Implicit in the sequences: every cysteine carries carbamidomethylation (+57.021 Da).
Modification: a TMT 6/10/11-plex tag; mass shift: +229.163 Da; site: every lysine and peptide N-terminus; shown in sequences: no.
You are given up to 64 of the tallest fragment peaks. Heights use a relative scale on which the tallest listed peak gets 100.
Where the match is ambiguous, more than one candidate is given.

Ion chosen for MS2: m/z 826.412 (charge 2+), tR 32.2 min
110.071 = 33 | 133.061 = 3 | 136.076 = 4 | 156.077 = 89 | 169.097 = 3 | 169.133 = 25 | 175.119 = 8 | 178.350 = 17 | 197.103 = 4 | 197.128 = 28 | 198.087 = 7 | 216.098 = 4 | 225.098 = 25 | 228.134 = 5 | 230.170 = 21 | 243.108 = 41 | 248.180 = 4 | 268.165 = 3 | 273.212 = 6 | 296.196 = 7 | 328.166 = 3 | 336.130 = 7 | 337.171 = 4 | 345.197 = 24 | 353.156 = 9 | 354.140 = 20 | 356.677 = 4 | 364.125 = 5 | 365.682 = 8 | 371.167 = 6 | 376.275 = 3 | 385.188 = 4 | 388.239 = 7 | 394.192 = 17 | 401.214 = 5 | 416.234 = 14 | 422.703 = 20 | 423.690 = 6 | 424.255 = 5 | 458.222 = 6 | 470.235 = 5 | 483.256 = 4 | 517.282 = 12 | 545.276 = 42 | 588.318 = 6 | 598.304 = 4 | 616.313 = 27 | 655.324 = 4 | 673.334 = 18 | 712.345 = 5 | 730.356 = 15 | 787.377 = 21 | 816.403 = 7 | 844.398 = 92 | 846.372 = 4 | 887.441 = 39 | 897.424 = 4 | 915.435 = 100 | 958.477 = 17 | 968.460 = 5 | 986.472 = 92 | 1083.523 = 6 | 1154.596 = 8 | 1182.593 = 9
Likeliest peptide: DAEAGGGGAAPVVQSH
Estimated confidence: 99%
Chemical formula: C66[13C]4H111N20[15N]O25; Monoisotopic mass: 1650.8165 Da; Explained intensity: 86%; Protein match: Centrosomal protein of 170 kDa protein B (CEP170B, Q9Y4F5); Residues: 251-266; Observed mass: 1650.809 Da; Residues whose order the peaks leave open: none
Marked peaks:
| m/z | ion |
|---|---|
| 156.08 | y1 |
| 243.11 | y2 |
| 371.17 | y3 |
| 470.24 | y4 |
| 345.20 | b1 |
| 416.23 | b2 |
| 545.28 | b3 |
| 616.31 | b4 |
| 673.33 | b5 |
| 730.36 | b6 |
| 787.38 | b7 |
| 844.40 | b8 |
| 915.44 | b9 |
| 986.47 | b10 |
| 1083.52 | b11 |
| 1182.59 | b12 |
| 225.10 | y2-18 |
| 353.16 | y3-18 |
| 354.14 | y3-17 |
| 598.30 | b4-18 |
| 655.32 | b5-18 |
| 712.35 | b6-18 |
| 897.42 | b9-18 |
| 968.46 | b10-18 |
| 388.24 | a2 |
| 517.28 | a3 |
| 588.32 | a4 |
| 816.40 | a8 |
| 887.44 | a9 |
| 958.48 | a10 |
| 1154.60 | a12 |
| 169.10 | int AP |
| 169.13 | int PV-28 |
| 197.13 | int PV |
| 198.09 | int QS-18 |
| 216.10 | int QS |
| 228.13 | int VQ |
| 268.17 | int APV |
| 296.20 | int PVV |
| 424.26 | int PVVQ |
| 110.07 | H immonium |
| 230.17 | intact tag |

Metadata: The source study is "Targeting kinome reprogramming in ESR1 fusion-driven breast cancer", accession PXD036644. Species listed for the study: Homo sapiens and Mus musculus. Recorded for this sample: material: patient-derived xenograft tumor; clinical group: ER-positive breast cancer; fraction: 04. Digestion was done with trypsin. The mass spectrometer used was LTQ Orbitrap, with HCD as the fragmentation method.